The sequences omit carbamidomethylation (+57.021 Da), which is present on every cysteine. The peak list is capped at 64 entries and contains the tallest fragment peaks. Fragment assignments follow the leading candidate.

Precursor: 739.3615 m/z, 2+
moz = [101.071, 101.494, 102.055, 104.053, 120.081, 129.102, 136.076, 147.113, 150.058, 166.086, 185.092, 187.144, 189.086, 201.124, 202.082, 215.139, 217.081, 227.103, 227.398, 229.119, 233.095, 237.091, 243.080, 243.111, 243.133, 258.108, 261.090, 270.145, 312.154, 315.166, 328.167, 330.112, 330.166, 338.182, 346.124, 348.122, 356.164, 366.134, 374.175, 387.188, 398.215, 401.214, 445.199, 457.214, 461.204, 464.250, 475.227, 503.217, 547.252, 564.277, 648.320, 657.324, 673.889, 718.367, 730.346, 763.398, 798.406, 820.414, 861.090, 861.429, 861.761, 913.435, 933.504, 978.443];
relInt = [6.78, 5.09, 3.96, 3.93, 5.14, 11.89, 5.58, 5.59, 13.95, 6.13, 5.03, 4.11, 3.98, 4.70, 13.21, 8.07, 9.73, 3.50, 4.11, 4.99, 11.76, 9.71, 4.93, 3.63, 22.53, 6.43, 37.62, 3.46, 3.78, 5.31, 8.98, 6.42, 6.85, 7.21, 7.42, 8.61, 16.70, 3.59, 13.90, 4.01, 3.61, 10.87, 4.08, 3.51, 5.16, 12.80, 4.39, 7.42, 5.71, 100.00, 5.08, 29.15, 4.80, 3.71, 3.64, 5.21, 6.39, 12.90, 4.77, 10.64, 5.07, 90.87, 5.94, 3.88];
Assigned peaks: y8 at 820.414 | y4 at 464.250 | y1-18 at 129.102 | int(SEL) at 330.166 | b3 at 258.108 | y9 at 933.504 | y1 at 147.113 | imm(Y) at 136.076 | y7 at 763.398 | int(SELG) at 387.188 | imm(E) at 102.055 | int(SEL-18) at 312.154
What it could be:
- ADAASELGPTTPYGK	fairly high
Mods: none; Monoisotopic mass: 1476.7096 Da; Cleavages seen: 6 of 14; From protein: Endophilin-B2 (SH3GLB2, Q9NR46); Residues: 99-113; Organism: Homo sapiens; Precursor neutral mass: 1476.708 Da; Peptide ends: one end was not made by the enzyme

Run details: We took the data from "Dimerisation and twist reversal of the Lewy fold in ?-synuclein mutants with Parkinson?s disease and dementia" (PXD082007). Sample organism: Homo sapiens. Cleavage enzyme: trypsin. Tandem mass spectra were obtained by HCD.